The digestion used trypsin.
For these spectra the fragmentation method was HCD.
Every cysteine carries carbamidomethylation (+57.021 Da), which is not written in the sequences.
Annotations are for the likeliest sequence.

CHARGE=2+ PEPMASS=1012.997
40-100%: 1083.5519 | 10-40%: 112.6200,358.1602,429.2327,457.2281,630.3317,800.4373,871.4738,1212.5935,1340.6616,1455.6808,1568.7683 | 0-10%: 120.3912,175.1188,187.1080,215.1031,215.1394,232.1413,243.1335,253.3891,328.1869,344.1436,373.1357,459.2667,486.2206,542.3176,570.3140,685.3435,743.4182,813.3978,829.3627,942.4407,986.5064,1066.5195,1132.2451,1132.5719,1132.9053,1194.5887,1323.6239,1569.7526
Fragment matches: 175.1188 y1, 187.1080 int. DV-CO, 215.1031 int. DV, 215.1394 a2, 232.1413 y2, 243.1335 b2, 328.1869 int. DVL, 344.1436 int. EDV, 358.1602 b3, 373.1357 int. DQE, 429.2327 a4, 457.2281 b4, 459.2667 y5, 486.2206 int. LDQE, 542.3176 a5, 570.3140 b5, 630.3317 y7, 685.3435 b6, 743.4182 y8, 800.4373 y9, 813.3978 b7, 871.4738 y10, 942.4407 b8, 986.5064 y11, 1066.5195 y12-NH3, 1083.5519 y12, 1194.5887 y13-H2O, 1212.5935 y13, 1323.6239 y14-NH3, 1340.6616 y14, 1455.6808 y15, 1568.7683 y16
Candidates:
- LEDVLDQEPDAGLGNGGLGR, probability 0.99
Modifications: none
Formula: C84H137N25O33
Calculated mass: 2023.9811 Da
Matched intensity: 90%
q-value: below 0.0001
Neutral mass: 2023.979 Da